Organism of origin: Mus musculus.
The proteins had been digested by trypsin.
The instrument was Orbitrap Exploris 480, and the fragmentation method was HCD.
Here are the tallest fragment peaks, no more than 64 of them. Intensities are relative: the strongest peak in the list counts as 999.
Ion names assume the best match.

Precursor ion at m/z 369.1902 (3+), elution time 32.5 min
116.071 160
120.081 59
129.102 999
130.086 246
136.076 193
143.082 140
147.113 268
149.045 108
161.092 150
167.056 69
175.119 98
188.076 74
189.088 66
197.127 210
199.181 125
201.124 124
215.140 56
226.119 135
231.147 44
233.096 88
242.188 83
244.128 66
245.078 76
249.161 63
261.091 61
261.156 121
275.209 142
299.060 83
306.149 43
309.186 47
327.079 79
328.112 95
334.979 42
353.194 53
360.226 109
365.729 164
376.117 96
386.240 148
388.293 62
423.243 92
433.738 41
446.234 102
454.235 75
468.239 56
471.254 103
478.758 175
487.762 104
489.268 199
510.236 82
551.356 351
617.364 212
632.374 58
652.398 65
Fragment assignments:
mz,ion
147.113,y1
261.156,y2
360.226,y3
489.268,y4
617.364,y5
309.186,y5^2
365.729,y6^2
423.243,y7^2
487.762,y8^2
261.091,b2
376.117,b3
129.102,y1-H2O
130.086,y1-NH3
244.128,y2-NH3
471.254,y4-H2O
478.758,y8-H2O^2
233.096,a2
Best match: MEDIKEVNK (almost certain)
Mods: none | Chemical formula: C46H80N12O17S | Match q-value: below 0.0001 | Protein match: RUN and FYVE domain-containing protein 1 (Rufy1, Q8BIJ7) | Order taken from the database: none